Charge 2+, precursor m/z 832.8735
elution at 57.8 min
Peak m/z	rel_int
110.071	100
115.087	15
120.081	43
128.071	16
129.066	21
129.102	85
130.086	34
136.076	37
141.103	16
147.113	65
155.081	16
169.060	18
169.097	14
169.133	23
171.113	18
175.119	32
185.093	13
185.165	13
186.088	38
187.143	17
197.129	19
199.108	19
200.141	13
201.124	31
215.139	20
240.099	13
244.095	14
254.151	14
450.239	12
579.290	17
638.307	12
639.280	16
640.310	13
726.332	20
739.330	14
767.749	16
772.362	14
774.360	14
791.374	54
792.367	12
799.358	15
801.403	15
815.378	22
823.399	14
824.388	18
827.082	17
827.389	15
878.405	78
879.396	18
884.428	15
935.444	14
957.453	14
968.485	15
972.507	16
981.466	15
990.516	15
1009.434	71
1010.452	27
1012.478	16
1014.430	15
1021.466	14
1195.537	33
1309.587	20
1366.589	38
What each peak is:
y1+ +R 175.119
y3+ +FQ 450.239
y4+ +E 579.290
y6+ +PD 791.374
y7+ +S 878.405
y8+ +M 1009.434
y9+ +W 1195.537
y10+ +N 1309.587
y11+ +G 1366.589
b2+ +GQ 186.088
b2-NH3+ 169.060
b6-H2O+ 638.307
b6-NH3+ 639.280
imm(F) 120.081
Top candidate: GQLGNWMSPDEFQR
Certainty: 99%
Molecular formula: C72H105N21O23S
Calculated mass: 1663.7413 Da
Mass error: -5.3 ppm
Intensity explained: 31%
Bonds covered: 10 of 13
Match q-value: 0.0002
Protein's organism: Mus musculus
Residues the ladder does not order: G1-Q2, P9-D10, F12-Q13

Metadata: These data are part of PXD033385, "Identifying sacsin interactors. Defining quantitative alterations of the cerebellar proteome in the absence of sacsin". The study's record names Homo sapiens and Mus musculus. The sample: strain: C57BL/6; material: cerebellum; genotype: wild type; extract: whole tissue lysate (8 M urea); method: Orbitrap Exploris 480. Protein digestion was performed with trypsin. Fragmentation | HCD.